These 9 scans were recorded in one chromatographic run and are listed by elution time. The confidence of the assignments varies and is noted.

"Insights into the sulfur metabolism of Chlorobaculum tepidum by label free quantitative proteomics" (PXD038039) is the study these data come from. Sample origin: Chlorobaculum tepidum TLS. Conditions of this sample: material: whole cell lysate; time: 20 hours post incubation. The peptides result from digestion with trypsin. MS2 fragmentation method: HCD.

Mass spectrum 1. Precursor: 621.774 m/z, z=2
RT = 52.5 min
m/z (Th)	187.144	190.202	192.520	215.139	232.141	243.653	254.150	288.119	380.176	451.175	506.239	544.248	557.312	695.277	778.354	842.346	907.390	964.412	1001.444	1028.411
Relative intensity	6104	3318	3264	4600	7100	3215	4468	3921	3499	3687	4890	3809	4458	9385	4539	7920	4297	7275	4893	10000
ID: LTGEFSGGM[Oxidation]N[Deamidated]GR - 0.85
From protein: Dicarboxylate transport domain-containing protein (CT1721, Q8KBR3) | Neutral mass: 1241.533 Da
Annotated peaks:
232.141 → y2
695.277 → y7
842.346 → y8
1028.411 → y10
215.139 → b2
544.248 → y6-CH4SO
778.354 → y8-CH4SO
907.390 → y9-CH4SO
964.412 → y10-CH4SO
254.150 → b3-H2O
187.144 → a2
288.119 → TGE internal

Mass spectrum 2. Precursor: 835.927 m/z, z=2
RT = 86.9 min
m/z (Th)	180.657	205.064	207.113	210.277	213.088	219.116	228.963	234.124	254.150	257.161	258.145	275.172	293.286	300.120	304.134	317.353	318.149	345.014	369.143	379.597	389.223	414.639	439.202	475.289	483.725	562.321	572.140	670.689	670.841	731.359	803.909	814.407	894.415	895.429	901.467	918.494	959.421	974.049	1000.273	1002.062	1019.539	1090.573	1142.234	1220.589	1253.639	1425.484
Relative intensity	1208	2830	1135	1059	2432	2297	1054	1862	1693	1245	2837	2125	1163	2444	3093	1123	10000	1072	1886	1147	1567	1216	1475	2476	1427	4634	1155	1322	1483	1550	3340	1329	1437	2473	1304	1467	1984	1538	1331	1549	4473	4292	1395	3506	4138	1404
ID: IGM[Oxidation]VYATQEVSSIQK at M+1 - 0.99
From protein: Helicase HerA central domain-containing protein (CT1915, Q8KB74) | Neutral mass: 1669.839 Da (M+1 peak)
Annotated peaks:
275.172 → y2
475.289 → y4
562.321 → y5
918.494 → y8
1019.539 → y9
1090.573 → y10
1253.639 → y11
318.149 → b3
257.161 → y2-H2O
258.145 → y2-NH3
901.467 → y8-NH3
254.150 → b3-CH4SO
304.134 → GM[Oxidation]V internal

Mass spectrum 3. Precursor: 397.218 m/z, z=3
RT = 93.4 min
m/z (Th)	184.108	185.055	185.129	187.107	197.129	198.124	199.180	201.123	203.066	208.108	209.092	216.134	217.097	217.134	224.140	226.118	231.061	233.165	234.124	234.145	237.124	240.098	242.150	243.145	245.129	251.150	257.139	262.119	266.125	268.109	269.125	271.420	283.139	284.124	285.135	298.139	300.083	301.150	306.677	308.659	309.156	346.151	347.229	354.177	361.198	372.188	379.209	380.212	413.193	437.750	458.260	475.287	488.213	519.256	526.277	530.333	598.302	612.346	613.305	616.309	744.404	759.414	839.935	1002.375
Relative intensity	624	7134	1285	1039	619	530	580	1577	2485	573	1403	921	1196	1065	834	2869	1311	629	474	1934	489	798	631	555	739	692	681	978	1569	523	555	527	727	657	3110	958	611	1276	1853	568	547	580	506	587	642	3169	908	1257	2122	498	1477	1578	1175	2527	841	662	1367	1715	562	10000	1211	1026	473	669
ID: ALFNKPFAN[Ammonia-loss]GK - 0.70
Neutral mass: 1188.632 Da
Annotated peaks:
301.150 → y3
372.188 → y4
519.256 → y5
616.309 → y6
308.659 → y6^2+
744.404 → y7
185.129 → b2
187.107 → y2-NH3
283.139 → y3-H2O
284.124 → y3-NH3
354.177 → y4-H2O

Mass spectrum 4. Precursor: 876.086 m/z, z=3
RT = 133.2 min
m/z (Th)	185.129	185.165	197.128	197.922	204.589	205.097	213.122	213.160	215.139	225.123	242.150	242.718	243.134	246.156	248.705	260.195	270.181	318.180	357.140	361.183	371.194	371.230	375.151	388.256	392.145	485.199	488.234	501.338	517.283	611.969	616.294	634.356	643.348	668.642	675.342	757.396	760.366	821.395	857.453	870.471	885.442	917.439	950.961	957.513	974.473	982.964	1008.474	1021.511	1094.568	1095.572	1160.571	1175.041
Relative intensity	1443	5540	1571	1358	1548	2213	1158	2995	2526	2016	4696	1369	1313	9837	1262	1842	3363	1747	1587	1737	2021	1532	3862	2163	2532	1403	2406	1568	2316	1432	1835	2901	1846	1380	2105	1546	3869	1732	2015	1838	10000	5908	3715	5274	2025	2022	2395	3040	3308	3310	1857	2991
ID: VLGFEDMPQSGDVLTVM[Oxidation]ASDRDAR at M+1 - 0.90
From protein: Translation initiation factor IF-2 (infB, Q8KFT1) | Neutral mass: 2625.236 Da (M+1 peak)
Annotated peaks:
246.156 → y2
361.183 → y3
517.283 → y4
675.342 → y12^2+
917.439 → y17^2+
982.964 → y18^2+
213.160 → b2
270.181 → b3
643.348 → y12-CH4SO^2+
885.442 → y17-CH4SO^2+
950.961 → y18-CH4SO^2+
185.165 → a2
318.180 → LGF internal
392.145 → FED internal
485.199 → PQSGD internal

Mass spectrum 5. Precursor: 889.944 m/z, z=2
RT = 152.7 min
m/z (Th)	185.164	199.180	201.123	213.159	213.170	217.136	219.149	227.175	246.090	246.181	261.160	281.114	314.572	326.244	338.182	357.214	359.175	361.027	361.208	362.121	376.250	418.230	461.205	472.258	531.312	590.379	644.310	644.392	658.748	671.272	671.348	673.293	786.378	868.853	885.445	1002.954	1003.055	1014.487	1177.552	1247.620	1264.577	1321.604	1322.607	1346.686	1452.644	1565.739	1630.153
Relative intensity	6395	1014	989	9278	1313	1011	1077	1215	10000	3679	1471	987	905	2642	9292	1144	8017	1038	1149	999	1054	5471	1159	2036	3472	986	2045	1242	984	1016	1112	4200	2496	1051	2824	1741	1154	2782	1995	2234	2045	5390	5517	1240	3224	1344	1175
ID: VLLMGSYEVLGYDYR at M+1 - 0.99
From protein: Chlorobiumquinone synthase BchC related protein (CT1197, Q8KD57) | Neutral mass: 1777.873 Da (M+1 peak)
Annotated peaks:
338.182 → y2
673.293 → y5
786.378 → y6
885.445 → y7
1014.487 → y8
1177.552 → y9
1264.577 → y10
1321.604 → y11
1452.644 → y12
1565.739 → y13
213.159 → b2
326.244 → b3
185.164 → a2
199.180 → LL-CO internal
227.175 → LL internal
1322.607 → y11 13C

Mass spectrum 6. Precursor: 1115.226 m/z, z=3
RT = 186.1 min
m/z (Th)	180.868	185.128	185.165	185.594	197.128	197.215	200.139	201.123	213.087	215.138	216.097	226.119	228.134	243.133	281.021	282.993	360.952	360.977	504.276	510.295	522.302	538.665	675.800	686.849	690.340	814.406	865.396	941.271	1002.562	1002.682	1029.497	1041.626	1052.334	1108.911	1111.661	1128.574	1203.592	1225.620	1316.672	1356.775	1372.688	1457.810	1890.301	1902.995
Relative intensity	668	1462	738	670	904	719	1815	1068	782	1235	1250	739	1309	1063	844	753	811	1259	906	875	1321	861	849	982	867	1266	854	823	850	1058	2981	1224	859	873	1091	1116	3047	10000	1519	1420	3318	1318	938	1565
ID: ALLETEAFETEKFFTNVFPVSQYELAYR at M+1 - 0.90
From protein: Chlorobiumquinone synthase BchC related protein (CT1197, Q8KD57) | Neutral mass: 3342.656 Da (M+1 peak)
Annotated peaks:
522.302 → y4
814.406 → y6
1029.497 → y8
1128.574 → y9
1225.620 → y10
1372.688 → y11
686.849 → y11^2+
185.128 → b2
510.295 → b5-H2O

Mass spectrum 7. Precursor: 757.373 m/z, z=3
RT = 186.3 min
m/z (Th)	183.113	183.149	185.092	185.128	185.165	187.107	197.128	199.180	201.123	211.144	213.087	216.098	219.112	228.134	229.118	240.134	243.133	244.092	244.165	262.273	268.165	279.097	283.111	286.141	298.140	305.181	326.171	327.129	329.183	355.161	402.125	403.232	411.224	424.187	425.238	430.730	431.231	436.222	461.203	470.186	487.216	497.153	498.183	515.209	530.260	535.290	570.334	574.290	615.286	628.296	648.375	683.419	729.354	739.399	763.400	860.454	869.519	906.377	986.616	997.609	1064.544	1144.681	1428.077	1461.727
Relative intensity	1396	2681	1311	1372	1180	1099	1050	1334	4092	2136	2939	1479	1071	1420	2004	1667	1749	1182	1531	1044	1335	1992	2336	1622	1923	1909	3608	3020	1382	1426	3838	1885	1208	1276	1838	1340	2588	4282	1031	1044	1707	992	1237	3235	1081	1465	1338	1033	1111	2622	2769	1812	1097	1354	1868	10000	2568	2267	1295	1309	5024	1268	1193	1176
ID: NGDDIIYDLSVGFPDLVMGTK at M+1 - 0.99
From protein: Chaperone protein DnaJ (dnaJ, Q8KCD8) | Neutral mass: 2269.097 Da (M+1 peak)
Annotated peaks:
305.181 → y3
436.222 → y4
535.290 → y5
648.375 → y6
763.400 → y7
860.454 → y8
430.730 → y8^2+
1064.544 → y10
402.125 → b4
515.209 → b5
628.296 → b6
906.377 → b8
1461.727 → y14-NH3
498.183 → b5-NH3
487.216 → a5
326.171 → PDL internal
425.238 → PDLV internal
431.231 → y8^2+ 13C

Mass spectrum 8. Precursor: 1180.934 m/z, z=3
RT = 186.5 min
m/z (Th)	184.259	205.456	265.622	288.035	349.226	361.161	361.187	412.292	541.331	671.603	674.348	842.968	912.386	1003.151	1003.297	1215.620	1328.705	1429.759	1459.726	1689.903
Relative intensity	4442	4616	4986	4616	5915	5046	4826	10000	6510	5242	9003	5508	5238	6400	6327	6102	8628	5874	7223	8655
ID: ALKVEPAVYHM[Oxidation]NEGHSAFLTLELLADELAEGR at M+1 - 0.85
From protein: Glycogen phosphorylase family protein (CT1596, Q8KC30) | Neutral mass: 3539.780 Da (M+1 peak)
Annotated peaks:
361.187 → y3
674.348 → y6
1215.620 → y11
1328.705 → y12
1429.759 → y13
1689.903 → y15
412.292 → b4
541.331 → b5

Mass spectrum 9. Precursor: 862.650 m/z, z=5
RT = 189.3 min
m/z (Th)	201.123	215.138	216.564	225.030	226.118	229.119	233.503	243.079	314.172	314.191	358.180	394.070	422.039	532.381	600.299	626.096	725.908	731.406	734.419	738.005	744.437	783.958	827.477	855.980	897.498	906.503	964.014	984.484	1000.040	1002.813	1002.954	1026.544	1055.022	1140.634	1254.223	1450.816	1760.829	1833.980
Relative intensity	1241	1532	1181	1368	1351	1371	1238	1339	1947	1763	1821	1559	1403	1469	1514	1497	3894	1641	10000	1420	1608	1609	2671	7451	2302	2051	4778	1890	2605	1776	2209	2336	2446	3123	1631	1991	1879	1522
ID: AAIELDLFSHM[Oxidation]AEGPKDLATLAADTGSVPPRLEMLLETLR at M+1 - 0.55
Neutral mass: 4308.214 Da (M+1 peak)
Annotated peaks:
734.419 → y12^2+
783.958 → y13^2+
827.477 → y14^2+
855.980 → y15^2+
906.503 → y16^2+
964.014 → y17^2+
1450.816 → y12-NH3
725.908 → y12-NH3^2+
897.498 → y16-H2O^2+
1026.544 → y19-NH3^2+
1055.022 → b20-H2O^2+
201.123 → LD-CO internal
215.138 → TL internal
229.119 → LD internal
314.172 → AIE internal